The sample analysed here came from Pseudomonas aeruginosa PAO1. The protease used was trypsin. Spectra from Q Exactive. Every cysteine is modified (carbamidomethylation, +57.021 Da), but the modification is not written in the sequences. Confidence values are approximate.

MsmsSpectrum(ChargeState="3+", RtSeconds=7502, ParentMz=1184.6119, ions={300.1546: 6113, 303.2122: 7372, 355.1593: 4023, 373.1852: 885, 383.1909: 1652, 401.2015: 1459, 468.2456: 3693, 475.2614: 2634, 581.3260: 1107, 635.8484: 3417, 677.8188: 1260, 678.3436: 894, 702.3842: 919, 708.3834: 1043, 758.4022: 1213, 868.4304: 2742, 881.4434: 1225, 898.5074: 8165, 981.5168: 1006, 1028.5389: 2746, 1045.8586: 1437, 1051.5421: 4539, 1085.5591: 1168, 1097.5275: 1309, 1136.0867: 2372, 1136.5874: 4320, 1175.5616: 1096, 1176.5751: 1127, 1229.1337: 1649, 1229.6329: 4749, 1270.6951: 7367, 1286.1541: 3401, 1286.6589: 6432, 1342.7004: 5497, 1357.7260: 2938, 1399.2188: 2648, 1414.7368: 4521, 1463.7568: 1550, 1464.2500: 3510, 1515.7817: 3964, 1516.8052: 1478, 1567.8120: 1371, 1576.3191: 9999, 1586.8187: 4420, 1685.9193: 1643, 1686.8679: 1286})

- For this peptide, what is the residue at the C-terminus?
  Arginine, R.

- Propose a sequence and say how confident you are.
  VEATPQEILNWTDGQALVATGSPFQPVQVGDKR - 99%

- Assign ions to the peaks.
  b3 at 300.1546, y2 at 303.2122, int. PQE at 355.1593, int. PFQ at 373.1852, b4-H2O at 383.1909, b4 at 401.2015, int. PQEI at 468.2456, y4 at 475.2614, int. PQEIL at 581.3260, y11^2 at 635.8484, y6 at 702.3842, y14^2 at 758.4022, b8 at 868.4304, y8 at 898.5074, b9 at 981.5168, y21^2 at 1085.5591, y22^2 at 1136.0867, y22^2 M+1 at 1136.5874, y23^2 at 1229.1337, y23^2 M+1 at 1229.6329, y11 at 1270.6951, y24^2 at 1286.1541, y24^2 M+1 at 1286.6589, y25^2 at 1342.7004, y12 at 1357.7260, y26^2 at 1399.2188, y13 at 1414.7368, y27^2 at 1463.7568, y27^2 M+1 at 1464.2500, y14 at 1515.7817, y29-NH3^2 at 1567.8120, y29^2 at 1576.3191, y15 at 1586.8187, y16 at 1685.9193

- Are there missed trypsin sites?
  1, on the C-terminal side of K32.

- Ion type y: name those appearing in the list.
  y2, y4, y6, y8, y11, y12, y13, y14, y15, y16, y21, y22, y23, y24, y25, y26, y27 and y29.